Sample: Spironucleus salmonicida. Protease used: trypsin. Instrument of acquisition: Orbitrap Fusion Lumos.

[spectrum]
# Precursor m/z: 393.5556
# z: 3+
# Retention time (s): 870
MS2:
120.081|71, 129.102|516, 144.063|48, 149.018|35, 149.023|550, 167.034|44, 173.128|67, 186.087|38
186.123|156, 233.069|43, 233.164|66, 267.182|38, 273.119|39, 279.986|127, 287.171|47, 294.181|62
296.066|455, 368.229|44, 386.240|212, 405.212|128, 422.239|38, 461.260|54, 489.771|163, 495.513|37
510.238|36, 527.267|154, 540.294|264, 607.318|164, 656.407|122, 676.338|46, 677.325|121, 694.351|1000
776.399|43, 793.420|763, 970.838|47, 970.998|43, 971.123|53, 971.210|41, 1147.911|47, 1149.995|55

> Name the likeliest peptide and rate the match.
VTGKVSGQQFK, probability 0.99

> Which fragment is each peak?
294.181 [y(2)] | 422.239 [y(3)] | 607.318 [y(5)] | 694.351 [y(6)] | 793.420 [y(7)] | 461.260 [y(8)^2] | 489.771 [y(9)^2] | 540.294 [y(10)^2] | 386.240 [b(4)] | 129.102 [y(1)-H2O] | 405.212 [y(3)-NH3] | 676.338 [y(6)-H2O] | 677.325 [y(6)-NH3] | 776.399 [y(7)-NH3] | 368.229 [b(4)-H2O] | 173.128 [a(2)] | 186.087 [GQ internal] | 186.123 [GK internal] | 273.119 [SGQ internal] | 287.171 [TGK internal] | 120.081 [F immonium]

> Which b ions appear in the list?
b4.

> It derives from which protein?
EF-hand domain-containing protein (SS50377_10286, V6M015), residues 422 to 432 (other genes whose proteins hold it: 1).

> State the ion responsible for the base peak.
The peak at m/z 694.351 is the ion y(6), which here means the last 6 residues (SGQQFK), charge 1+.